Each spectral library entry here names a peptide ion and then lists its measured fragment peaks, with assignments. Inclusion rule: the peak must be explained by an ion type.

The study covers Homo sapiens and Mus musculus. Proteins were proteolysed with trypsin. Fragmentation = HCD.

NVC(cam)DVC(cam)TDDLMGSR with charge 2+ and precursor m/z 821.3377
133.043 | 24 imm C(cam)
175.119 | 10 y1
186.124 | 100 a2
197.093 | 3 b2-NH3
214.119 | 39 b2
248.071 | 2 int(C(cam)D-CO)
260.107 | 4 int(VC(cam))
262.152 | 5 y2
276.065 | 35 int(C(cam)D)
319.173 | 22 y3
357.123 | 5 b3-NH3
374.150 | 15 b3
375.133 | 25 int(VC(cam)D)
450.214 | 14 y4
472.149 | 3 b4-NH3
489.177 | 18 b4
492.141 | 3 int(C(cam)TDD)
560.250 | 3 a5
563.298 | 24 y5
571.218 | 3 b5-NH3
588.244 | 5 b5
678.324 | 20 y6
714.783 | 3 y12++
793.352 | 15 y7
894.399 | 30 y8
1036.417 | 4 y9-H2O
1037.411 | 7 y9-NH3
1054.430 | 66 y9
1153.499 | 27 y10
1268.528 | 27 y11
1411.526 | 4 y12-NH3
1428.557 | 34 y12
How sure: 0.99

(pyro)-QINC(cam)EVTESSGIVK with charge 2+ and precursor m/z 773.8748
102.056 | 4 imm E
129.102 | 15 y1-H2O
130.087 | 12 y1-NH3
133.043 | 12 imm C(cam)
147.113 | 29 y1
197.129 | 16 a2
201.123 | 6 int(VT)
225.124 | 12 b2
246.181 | 28 y2
258.146 | 4 int(SGI)
262.086 | 4 int(C(cam)E-CO)
275.081 | 12 int(NC(cam))
290.081 | 23 int(C(cam)E)
339.167 | 56 b3
345.177 | 4 int(SSGI)
359.265 | 4 y3
389.149 | 9 int(C(cam)EV)
404.124 | 16 int(NC(cam)E)
416.289 | 12 y4
471.202 | 5 a4
499.198 | 25 b4
503.196 | 4 int(NC(cam)EV)
503.319 | 14 y5
590.351 | 36 y6
611.213 | 8 b5-NH3
628.239 | 15 b5
701.388 | 4 y7-H2O
719.394 | 25 y7
727.307 | 7 b6
802.425 | 5 y8-H2O
820.441 | 100 y8
828.351 | 4 b7
901.498 | 4 y9-H2O
919.510 | 52 y9
1030.547 | 5 y10-H2O
1048.554 | 22 y10
1208.588 | 5 y11
How sure: 0.99

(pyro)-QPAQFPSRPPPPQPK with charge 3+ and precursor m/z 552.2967
101.072 | 11 imm Q
120.081 | 24 imm F
129.102 | 33 y1-H2O
130.087 | 11 y1-NH3
147.113 | 26 y1
181.097 | 31 a2
209.092 | 35 b2
226.155 | 18 y2-H2O
244.166 | 100 y2
252.134 | 11 a3
297.156 | 34 int(PAQ)
341.192 | 17 int(PSR)
380.194 | 10 a4
408.187 | 28 b4
488.266 | 6 int(FPSR)
502.289 | 6 y9++
555.257 | 8 b5
566.332 | 11 y5
624.349 | 38 y11++
679.863 | 12 y12-NH3++
760.430 | 17 y7
How sure: 0.99

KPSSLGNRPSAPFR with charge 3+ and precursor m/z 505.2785
101.108 | 4 a1
120.081 | 6 imm F
157.097 | 3 b3++
173.129 | 5 int(SL-CO)
175.119 | 10 y1
185.093 | 4 int(PS)
201.123 | 5 int(SL)
209.128 | 4 b2-NH3
226.155 | 6 b2
462.581 | 8 y13+++
499.277 | 4 parent-H2O+++
499.608 | 18 parent-NH3+++
501.270 | 4 y9++
557.809 | 5 y10++
601.327 | 11 y11++
635.837 | 5 y12-H2O++
644.842 | 38 y12++
674.364 | 7 y6
684.361 | 5 b7
684.859 | 10 y13-NH3++
693.368 | 100 y13++
How sure: 0.99